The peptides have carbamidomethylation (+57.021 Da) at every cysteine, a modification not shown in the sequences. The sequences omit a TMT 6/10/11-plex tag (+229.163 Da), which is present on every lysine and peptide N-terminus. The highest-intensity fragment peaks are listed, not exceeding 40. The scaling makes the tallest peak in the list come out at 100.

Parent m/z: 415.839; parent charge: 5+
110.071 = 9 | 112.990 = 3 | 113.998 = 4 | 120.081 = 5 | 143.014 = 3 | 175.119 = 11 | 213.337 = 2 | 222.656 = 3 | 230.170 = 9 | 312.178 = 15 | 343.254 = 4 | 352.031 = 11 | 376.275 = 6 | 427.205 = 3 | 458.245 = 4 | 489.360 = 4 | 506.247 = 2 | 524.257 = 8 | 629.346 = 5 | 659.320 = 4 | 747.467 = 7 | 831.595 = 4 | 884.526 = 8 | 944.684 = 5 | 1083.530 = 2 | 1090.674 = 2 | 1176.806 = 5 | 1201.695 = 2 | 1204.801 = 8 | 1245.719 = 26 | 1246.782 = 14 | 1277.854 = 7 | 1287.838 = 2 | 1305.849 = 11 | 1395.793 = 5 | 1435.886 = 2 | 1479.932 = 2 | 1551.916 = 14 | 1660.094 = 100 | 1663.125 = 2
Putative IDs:
#1 KKPYTMDPDHR, 99%
Modified residues: only the fixed ones | Formula: C84[13C]12H154N21[15N]3O24S | Theoretical neutral mass: 2074.1602 Da | Explained intensity: 32% | Stretches of unproven order: K1-K2, P3-Y4, M6-D7
Peak assignments: 110.07 imm. H, 175.12 y1, 230.17 tag ion, 312.18 y2, 427.21 y3, 506.25 y4-18, 524.26 y4, 944.68 b2, 1176.81 a4, 1204.80 b4, 1277.85 a5, 1287.84 b5-18, 1305.85 b5, 1551.92 b7

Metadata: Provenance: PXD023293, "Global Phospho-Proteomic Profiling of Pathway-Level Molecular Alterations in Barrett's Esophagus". The analysed material came from Homo sapiens. The sample: material: esophageal biopsy; multiplexed: Barrett's esophagus, paired adjacent normal and non-Barrett's control biopsies. Protease: trypsin. Mass spectrometer used: Q Exactive HF-X. The software merged each recognised isotope cluster into one peak at charge 1.